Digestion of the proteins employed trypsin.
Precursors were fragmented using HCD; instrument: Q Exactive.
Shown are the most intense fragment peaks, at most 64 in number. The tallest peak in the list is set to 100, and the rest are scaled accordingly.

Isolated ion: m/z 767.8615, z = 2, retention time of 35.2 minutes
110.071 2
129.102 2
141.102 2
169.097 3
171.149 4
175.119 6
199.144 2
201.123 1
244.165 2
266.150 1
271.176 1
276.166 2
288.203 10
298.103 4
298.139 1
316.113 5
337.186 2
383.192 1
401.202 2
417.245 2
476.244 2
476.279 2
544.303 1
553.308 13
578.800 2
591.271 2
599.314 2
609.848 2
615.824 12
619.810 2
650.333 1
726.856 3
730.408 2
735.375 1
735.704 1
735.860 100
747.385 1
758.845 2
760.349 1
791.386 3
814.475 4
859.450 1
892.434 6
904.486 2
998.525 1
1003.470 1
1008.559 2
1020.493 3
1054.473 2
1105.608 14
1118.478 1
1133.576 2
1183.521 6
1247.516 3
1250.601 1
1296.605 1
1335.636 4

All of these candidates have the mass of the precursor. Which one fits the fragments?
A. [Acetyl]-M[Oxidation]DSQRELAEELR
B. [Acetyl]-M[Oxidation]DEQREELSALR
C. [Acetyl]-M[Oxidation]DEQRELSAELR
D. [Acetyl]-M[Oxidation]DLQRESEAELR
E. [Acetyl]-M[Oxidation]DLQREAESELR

Answer: A

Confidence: 0.99
Peaks accounted for: 175.119 y1+ | 271.176 y2-NH3+ | 288.203 y2+ | 417.245 y3+ | 599.314 y5-H2O+ | 615.824 y10++ | 730.408 y6+ | 735.860 precursor-CH4SO++ | 859.450 y7+ | 998.525 y8-NH3+ | 1054.473 b9-CH4SO+ | 1118.478 b9+ | 1183.521 b10-CH4SO+ | 1247.516 b10+ | 1296.605 b11-CH4SO+